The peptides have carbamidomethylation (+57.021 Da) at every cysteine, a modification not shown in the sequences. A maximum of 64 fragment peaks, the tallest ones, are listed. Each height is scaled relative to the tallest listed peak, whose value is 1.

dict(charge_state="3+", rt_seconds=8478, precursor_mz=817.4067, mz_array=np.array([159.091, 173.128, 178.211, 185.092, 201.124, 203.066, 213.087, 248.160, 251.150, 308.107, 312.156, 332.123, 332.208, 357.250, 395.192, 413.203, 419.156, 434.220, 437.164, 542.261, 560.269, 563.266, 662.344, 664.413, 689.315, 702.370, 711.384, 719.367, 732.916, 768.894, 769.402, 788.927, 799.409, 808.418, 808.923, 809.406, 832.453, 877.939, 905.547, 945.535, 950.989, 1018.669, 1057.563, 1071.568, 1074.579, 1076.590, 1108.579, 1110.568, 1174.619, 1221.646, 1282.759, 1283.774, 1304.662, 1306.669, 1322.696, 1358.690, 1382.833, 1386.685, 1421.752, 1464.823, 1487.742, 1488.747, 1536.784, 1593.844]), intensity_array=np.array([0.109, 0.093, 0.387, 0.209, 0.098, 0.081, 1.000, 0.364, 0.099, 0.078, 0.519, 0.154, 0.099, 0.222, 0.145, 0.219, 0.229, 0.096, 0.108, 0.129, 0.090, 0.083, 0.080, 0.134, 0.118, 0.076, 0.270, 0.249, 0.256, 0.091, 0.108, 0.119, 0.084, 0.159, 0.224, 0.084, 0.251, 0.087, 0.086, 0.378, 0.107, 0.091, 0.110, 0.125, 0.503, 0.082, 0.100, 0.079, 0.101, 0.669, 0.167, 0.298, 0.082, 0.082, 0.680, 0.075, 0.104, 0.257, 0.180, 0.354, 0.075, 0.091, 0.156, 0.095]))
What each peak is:
  203.07 b2
  332.12 b3-H2O
  357.25 y3
  419.16 b4-H2O
  437.16 b4
  664.41 y6
  732.92 y13++
  788.93 y14-NH3++
  905.55 y8
  950.99 y16++
  1464.82 y13
  1593.84 y14
Putative IDs:
- DSFSIFCEPGYELLQGHLPLK: very likely, 90%
Chemical formula: C113H168N26O33S; Calculated mass: 2449.1988 Da; Error: -0.2 ppm; Intensity explained: 16%; Bond coverage: 8 of 20; Neutral mass: 2449.198 Da; Order not shown by the fragments: D1-S2, F3-S4, F6-C7, P9-L13, L14-Q15, G16-L18, P19-K21

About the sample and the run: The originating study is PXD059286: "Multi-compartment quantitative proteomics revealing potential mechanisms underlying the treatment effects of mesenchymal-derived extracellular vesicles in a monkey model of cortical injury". The sample originates from Macaca mulatta. The peptides result from digestion with trypsin. Fragmentation was carried out by HCD, with Orbitrap Fusion Lumos as the instrument.